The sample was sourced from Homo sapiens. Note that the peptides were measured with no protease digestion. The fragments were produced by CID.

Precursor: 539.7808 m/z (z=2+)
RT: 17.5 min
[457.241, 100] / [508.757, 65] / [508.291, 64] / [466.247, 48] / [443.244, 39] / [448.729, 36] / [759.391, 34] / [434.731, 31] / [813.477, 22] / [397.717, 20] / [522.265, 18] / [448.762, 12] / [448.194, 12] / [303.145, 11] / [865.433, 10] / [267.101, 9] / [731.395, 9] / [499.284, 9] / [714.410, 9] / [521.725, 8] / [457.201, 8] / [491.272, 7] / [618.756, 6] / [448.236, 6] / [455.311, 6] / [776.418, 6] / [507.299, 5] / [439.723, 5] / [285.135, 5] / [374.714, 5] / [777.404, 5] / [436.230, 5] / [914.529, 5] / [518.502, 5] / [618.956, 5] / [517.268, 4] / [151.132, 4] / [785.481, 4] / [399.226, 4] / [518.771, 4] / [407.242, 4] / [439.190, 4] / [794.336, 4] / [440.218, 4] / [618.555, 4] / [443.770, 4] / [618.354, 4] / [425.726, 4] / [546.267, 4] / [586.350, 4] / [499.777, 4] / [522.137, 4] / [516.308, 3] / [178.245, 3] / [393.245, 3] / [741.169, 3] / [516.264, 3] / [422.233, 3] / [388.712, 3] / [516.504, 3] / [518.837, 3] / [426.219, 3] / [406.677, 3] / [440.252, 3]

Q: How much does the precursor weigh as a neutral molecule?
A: 1077.547 Da, from (m/z − 1.00728) × 2.

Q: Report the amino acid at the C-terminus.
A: F, that is, phenylalanine.

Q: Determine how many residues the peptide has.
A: 9 residues.

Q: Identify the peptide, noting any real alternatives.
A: GRYRGSVHF
Posterior probability: 99%
Also possible: none found

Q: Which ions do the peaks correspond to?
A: {"y2": 303.15, "y5": 546.27, "y7": 865.43, "b7": 776.42, "b7++": 388.71, "b8++": 457.24, "y2-H2O": 285.14, "b4-NH3": 516.26, "b7-NH3": 759.39, "b8-H2O++": 448.24, "b8-NH3++": 448.73}
Likely interfering peptide: ARVKMQVTM(+15.99) [z=2] - y2 267.10, b4 455.31, b5 586.35, b6 714.41, b7 813.48, b8 914.53